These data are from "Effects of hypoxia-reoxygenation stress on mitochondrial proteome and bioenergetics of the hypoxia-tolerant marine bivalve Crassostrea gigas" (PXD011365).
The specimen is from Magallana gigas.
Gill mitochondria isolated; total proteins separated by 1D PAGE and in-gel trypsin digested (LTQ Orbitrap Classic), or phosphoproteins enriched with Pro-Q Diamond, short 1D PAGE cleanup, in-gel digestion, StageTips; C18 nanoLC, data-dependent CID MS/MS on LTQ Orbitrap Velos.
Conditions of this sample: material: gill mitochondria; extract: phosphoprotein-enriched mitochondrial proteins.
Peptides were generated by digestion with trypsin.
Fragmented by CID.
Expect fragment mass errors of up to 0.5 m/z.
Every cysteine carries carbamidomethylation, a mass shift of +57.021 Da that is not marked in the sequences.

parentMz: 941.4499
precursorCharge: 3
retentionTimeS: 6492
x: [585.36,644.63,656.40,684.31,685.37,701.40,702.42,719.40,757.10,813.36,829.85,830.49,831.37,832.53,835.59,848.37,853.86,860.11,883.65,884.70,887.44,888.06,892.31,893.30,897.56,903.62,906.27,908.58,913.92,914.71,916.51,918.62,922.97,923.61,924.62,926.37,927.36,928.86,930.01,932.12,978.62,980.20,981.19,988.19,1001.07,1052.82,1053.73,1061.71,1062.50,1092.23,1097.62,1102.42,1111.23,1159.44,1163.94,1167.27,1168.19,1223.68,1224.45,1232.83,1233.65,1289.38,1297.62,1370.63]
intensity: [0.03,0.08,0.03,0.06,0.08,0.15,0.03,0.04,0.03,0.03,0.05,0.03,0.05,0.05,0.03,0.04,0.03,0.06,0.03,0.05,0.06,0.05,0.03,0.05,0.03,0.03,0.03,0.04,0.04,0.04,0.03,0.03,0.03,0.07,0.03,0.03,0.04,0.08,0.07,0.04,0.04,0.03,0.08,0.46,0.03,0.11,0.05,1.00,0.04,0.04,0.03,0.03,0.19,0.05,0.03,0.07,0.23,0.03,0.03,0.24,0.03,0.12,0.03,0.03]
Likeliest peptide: MNIENVFSNDQENPTFEKPVINSR [99%]
Mods: none | Chemical formula: C121H188N34O42S | Calculated mass: 2821.3341 Da | Bonds covered: 8 of 23 | Precursor neutral mass: 2821.328 Da
Fragment ions: y(18)^2+ = 1061.71 | y(17)^2+ = 988.19 | y(21)^2+ = 1232.83 | y(20)^2+ = 1168.19 | y(19)^2+ = 1111.23 | b(6) or y(12)^2+ = 701.40 | y(22)^2+ = 1289.38 | y(18)-H2O^2+ or y(18)-NH3^2+ = 1052.82 | y(6) = 685.37 | b(7) = 848.37 | y(7) = 813.36